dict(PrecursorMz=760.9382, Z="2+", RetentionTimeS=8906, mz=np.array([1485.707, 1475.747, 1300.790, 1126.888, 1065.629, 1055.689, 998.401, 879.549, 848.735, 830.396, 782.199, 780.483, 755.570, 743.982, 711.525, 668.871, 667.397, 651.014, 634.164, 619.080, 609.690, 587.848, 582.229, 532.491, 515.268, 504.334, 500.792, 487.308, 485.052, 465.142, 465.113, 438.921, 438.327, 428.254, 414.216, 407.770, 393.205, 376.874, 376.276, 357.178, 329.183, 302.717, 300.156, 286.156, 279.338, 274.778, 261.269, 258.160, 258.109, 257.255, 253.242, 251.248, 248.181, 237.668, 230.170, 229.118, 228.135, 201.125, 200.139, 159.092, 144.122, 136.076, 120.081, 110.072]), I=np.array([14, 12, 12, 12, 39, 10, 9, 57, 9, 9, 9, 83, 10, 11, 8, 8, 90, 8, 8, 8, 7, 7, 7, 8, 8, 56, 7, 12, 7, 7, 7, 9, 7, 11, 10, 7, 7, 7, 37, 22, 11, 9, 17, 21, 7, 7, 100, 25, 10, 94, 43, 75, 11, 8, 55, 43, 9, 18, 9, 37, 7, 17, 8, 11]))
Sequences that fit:
1. VEAGVWVLYQK[+229.1629]	confident, 99%
PTMs: a TMT 6/10/11-plex tag on K11 | Theoretical neutral mass: 1519.8602 Da | Matched intensity: 47% | Backbone bonds with an ion: 9 of 10 | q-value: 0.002 | Precursor neutral mass: 1519.862 Da | Residues the ladder does not order: V1-E2
Marked peaks:
* 376.276 = y1
* 504.334 = y2
* 667.397 = y3
* 780.483 = y4
* 879.549 = y5
* 1065.629 = y6
* 229.118 = b2
* 300.156 = b3
* 357.178 = b4
* 487.308 = y2-NH3
* 201.125 = a2
* 329.183 = a4
* 228.135 = internal AGV
* 258.109 = internal EAG
* 414.216 = internal AGVW
* 136.076 = imm(Y)
* 159.092 = imm(W)
* 230.170 = tag ion

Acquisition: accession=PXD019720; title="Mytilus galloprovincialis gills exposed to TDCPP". In terms of species, the sample is from Mytilus galloprovincialis. Sample conditions: run type: fraction series; material: gills; mixed conditions: control, solvent control (acetone) and TDCPP 10 µg/L at 7 and 28 days; extract: high pH reversed-phase peptide fraction; fraction: fraction 5. Proteins were subjected to digestion with trypsin. Instrument used: LTQ Orbitrap Elite.